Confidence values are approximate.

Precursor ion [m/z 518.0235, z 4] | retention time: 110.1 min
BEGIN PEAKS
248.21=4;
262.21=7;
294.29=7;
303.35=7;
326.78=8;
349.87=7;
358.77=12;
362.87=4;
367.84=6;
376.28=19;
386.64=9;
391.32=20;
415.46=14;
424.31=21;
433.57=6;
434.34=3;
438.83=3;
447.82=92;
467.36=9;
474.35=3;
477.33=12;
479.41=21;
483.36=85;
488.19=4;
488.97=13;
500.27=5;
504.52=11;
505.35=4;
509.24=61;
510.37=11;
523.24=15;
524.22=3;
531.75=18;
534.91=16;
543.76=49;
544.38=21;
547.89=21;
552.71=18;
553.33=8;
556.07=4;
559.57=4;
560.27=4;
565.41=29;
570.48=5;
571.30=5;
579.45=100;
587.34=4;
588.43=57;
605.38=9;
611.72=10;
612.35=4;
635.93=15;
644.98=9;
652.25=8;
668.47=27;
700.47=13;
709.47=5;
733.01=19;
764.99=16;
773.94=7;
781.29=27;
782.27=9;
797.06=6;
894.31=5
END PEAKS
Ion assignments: 376.28 = y1 +K(tmt), 477.33 = y2 +T, 605.38 = y3 +Q, 588.43 = y8++, 644.98 = y9++ +L, 709.47 = y10++ +E, 773.94 = y11++ +E, 523.24 = b5, 262.21 = b5++, 652.25 = b6 +E, 326.78 = b6++, 781.29 = b7 +E, 391.32 = b7++, 894.31 = b8 +L, 447.82 = b8++, 483.36 = b9++ +A, 547.89 = b10++ +E, 611.72 = b11++ +Q, 668.47 = b12++ +L, 733.01 = b13++ +E, 797.06 = b14++ +Q, 587.34 = y3-H2O, 579.45 = y8-H2O++, 424.31 = b4 or y5++, 524.22 = b5 isotope, 782.27 = b7 isotope
Sequence: HSQAVEELAEQLEQTK(tmt) (0.99)
Modified residues: a TMT 6/10/11-plex tag on K16
Molecular formula: C85[13C]4H146N23[15N]O32
Mass error: +0.5 ppm
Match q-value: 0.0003
Species: Homo sapiens
Order taken from the database: H1-V5

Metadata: The sample originates from Homo sapiens. The enzyme used for digestion was trypsin. Fragmentation: CID; instrument: Orbitrap Fusion. MS2 resolution: low (0.5 m/z tolerance).